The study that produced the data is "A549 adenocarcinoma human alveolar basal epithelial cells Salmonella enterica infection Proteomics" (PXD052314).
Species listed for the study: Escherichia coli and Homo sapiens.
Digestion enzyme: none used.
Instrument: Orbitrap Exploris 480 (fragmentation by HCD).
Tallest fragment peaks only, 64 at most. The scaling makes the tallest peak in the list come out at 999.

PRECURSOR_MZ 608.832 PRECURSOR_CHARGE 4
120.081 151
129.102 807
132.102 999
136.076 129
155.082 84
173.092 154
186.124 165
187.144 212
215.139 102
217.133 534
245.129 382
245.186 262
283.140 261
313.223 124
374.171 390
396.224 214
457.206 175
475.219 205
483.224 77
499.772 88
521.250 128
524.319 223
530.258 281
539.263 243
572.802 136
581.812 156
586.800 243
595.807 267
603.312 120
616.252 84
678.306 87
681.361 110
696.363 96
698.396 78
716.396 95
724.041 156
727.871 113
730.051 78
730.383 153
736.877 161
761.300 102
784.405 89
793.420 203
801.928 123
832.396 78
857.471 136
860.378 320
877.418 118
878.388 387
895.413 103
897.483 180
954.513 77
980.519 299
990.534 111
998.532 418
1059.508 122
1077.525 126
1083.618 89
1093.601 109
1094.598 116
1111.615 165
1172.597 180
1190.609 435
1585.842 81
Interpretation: EAGKDDYVKALPGQLKPFETLL
Confidence in the match: good
Modifications: none
Elemental formula: C112H178N26O34
Calculated monoisotopic mass: 2431.2999 Da
Intensity explained: 69%
Bonds covered: 10 of 21
Order not shown by the fragments: E1-D6, Y7-V8, K9-A10, P12-Q14, P17-E19
Annotated peaks: 120.081 = imm. F; 132.102 = y1; 136.076 = imm. Y; 155.082 = int. PG; 173.092 = a2; 186.124 = int. GK; 187.144 = int. TL-CO; 215.139 = int. TL; 217.133 = int. PF-CO; 245.129 = int. PF; 245.186 = y2; 283.140 = int. PGQ; 313.223 = int. KAL; 374.171 = int. PFE; 396.224 = int. LPGQ; 475.219 = int. PFET; 483.224 = b5-H2O; 524.319 = int. PGQLK; 530.258 = b10-H2O++; 539.263 = b10++; 586.800 = b11-H2O++; 595.807 = b11++; 616.252 = b6; 696.363 = b19+++; 727.871 = b14-H2O++; 730.051 = b20+++; 730.383 = b20+++ M+1; 736.877 = b14++; 761.300 = b7-H2O; 784.405 = b15-H2O++; 793.420 = b15++; 857.471 = b16++; 860.378 = b8-H2O; 878.388 = b8; 897.483 = b17-NH3++; 1059.508 = b10-H2O; 1077.525 = b10; 1172.597 = b11-H2O; 1190.609 = b11; 1585.842 = b15